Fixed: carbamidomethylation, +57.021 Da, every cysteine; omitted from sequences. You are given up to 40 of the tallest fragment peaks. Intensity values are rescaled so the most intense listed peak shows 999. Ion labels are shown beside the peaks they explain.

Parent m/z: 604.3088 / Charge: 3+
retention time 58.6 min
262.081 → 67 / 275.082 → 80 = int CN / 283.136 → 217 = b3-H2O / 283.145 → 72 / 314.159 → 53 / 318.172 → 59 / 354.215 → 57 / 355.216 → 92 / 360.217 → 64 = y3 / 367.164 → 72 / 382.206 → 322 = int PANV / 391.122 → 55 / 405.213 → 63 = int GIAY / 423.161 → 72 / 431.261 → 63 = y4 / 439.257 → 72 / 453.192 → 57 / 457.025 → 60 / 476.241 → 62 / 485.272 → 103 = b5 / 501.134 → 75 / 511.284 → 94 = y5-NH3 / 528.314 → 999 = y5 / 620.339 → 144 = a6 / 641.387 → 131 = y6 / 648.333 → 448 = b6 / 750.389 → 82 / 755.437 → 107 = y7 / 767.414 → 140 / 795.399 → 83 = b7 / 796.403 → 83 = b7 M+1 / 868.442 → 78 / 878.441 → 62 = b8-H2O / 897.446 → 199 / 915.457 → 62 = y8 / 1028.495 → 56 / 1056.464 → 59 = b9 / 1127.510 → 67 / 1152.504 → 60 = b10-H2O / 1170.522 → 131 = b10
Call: KDGIAYFTCNIPANVK (0.99)
Molecular formula: C81H127N21O24S; Monoisotopic mass: 1809.9084 Da; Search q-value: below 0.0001; Neutral mass: 1809.905 Da

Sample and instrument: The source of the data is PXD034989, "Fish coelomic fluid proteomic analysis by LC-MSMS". Digest: trypsin. Measured on timsTOF Pro.